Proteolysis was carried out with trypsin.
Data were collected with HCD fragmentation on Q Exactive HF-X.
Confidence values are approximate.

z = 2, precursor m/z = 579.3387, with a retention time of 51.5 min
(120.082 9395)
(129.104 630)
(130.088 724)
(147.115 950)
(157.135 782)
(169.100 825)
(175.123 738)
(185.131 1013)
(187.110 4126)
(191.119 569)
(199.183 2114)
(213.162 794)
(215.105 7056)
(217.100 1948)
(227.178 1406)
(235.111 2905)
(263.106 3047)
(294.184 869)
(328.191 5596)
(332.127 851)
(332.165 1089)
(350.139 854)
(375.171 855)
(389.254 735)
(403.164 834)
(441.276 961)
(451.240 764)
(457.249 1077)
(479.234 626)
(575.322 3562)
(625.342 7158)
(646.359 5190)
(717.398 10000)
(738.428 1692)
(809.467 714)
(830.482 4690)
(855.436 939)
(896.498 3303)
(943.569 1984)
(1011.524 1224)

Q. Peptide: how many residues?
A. Its length is 11 residues.

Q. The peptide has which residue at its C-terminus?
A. Arginine, symbol R.

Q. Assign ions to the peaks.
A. 157.135 -> LA-CO internal, 175.123 -> y1+, 185.131 -> LA internal, 187.110 -> a2+, 199.183 -> LL-CO internal, 213.162 -> VL internal, 215.105 -> b2+, 227.178 -> LL internal, 328.191 -> b3+, 389.254 -> y3+, 441.276 -> b4+, 575.322 -> y5+, 646.359 -> y6+, 717.398 -> y7+, 830.482 -> y8+, 943.569 -> y9+

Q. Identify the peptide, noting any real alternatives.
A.
1) DVLLAAGELTR (99%)
Probable co-eluting peptide: FDSALPAYFK, charge 2, m/z 579.80; its peaks: 147.115 -> y1+, 263.106 -> b2+, 294.184 -> y2+, 350.139 -> b3+, 457.249 -> y3+, 625.342 -> y5+, 738.428 -> y6+, 809.467 -> y7+, 896.498 -> y8+, 1011.524 -> y9+